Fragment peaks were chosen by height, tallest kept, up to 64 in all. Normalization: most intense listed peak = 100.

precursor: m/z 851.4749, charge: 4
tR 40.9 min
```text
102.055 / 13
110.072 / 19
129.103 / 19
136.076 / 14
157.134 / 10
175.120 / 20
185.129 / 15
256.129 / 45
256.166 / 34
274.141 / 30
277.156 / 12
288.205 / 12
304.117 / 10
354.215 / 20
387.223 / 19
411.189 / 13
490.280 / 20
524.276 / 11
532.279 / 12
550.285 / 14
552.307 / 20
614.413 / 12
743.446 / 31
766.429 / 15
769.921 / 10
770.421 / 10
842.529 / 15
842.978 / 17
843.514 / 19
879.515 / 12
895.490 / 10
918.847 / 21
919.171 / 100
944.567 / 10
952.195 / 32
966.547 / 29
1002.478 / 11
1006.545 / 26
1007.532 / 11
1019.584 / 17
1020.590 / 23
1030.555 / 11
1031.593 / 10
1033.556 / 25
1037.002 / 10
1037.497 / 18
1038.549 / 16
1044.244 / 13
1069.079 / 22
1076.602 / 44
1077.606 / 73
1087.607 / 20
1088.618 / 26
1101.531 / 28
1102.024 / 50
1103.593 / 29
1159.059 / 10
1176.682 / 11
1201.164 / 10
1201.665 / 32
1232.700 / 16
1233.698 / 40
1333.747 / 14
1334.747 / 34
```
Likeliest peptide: SSVLYVPAGKPVKLDMTSVDVIHSLYIPAFR (confidence 90%)
Theoretical neutral mass: 3401.8421 Da
Taxon: Nitratidesulfovibrio vulgaris
Measured neutral mass: 3401.870 Da
Ion assignments: 256.129 is b3-H2O | 274.141 is b3 | 966.547 is y8 | 1103.593 is y9 | 918.847 is y25³⁺ | 490.280 is y4 | 175.120 is y1 | 354.215 is internal-PAGK | 552.307 is y9²⁺ | 387.223 is b4 | 110.072 is immonium H | 766.429 is y6 | 550.285 is b5 | 136.076 is immonium Y | 879.515 is y7 | 532.279 is b5-H2O | 1201.164 is y21²⁺
Likely also present: ALALTGVGPYAISEIVK (2+, m/z 851.50): 185.129 is b2 | 256.166 is b3 | 1019.584 is y9 | 1076.602 is y10 | 1232.700 is y12 | 1333.747 is y13

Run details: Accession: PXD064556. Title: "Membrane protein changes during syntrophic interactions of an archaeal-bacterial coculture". The study's record names Nitratidesulfovibrio vulgaris str. Hildenborough and Methanococcus maripaludis S2. Sample conditions: material: whole cells; medium: CCMA medium, anaerobic, 37 °C; time: stationary phase. The protease used was trypsin. Fragmentation was carried out by HCD, with Orbitrap Exploris 480 as the instrument.